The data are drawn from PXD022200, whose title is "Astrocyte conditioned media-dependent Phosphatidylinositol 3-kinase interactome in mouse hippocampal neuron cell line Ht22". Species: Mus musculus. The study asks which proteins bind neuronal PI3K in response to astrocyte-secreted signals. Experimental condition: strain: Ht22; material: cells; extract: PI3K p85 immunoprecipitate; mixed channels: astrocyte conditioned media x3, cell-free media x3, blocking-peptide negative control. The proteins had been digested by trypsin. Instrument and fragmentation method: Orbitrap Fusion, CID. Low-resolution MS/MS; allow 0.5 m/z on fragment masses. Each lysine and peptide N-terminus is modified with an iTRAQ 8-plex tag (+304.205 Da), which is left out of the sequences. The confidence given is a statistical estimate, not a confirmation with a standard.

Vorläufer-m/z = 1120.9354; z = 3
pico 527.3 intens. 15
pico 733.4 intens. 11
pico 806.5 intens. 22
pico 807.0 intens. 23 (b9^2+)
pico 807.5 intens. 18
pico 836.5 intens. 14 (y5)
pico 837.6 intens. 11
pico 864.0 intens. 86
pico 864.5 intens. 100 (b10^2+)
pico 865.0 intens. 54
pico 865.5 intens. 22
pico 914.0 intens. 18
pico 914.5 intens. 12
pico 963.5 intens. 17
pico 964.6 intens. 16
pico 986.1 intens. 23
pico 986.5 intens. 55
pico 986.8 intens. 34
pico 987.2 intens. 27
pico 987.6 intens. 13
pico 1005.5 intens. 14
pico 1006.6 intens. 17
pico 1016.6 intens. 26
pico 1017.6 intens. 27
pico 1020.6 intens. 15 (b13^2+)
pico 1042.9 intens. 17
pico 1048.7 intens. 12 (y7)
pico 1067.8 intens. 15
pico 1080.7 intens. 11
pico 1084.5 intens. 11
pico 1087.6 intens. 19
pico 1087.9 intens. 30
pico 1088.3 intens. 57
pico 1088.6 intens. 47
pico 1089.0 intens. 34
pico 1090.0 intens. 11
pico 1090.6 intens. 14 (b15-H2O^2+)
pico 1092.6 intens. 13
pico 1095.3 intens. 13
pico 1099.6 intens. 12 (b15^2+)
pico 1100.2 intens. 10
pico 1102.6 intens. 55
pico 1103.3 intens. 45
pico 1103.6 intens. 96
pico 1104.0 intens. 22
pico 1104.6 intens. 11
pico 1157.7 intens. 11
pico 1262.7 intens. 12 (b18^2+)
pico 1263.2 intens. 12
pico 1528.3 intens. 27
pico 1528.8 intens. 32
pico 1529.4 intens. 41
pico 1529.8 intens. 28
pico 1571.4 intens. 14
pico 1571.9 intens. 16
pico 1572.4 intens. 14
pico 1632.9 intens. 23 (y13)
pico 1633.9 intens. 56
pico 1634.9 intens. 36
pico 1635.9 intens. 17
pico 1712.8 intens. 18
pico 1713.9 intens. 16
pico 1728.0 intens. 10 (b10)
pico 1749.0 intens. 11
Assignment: N(deam)GFIQSLKDDPSQSANVLGEAQK as its M+1 isotope, 10%; or N(deam)GFIQSLKDDPSQSAN(deam)VLGEAQK, 10%; or NGFIQ(deam)SLKDDPSQSAN(deam)VLGEAQK, 5%
Precursor neutral mass: 3359.784 Da (M+1 peak)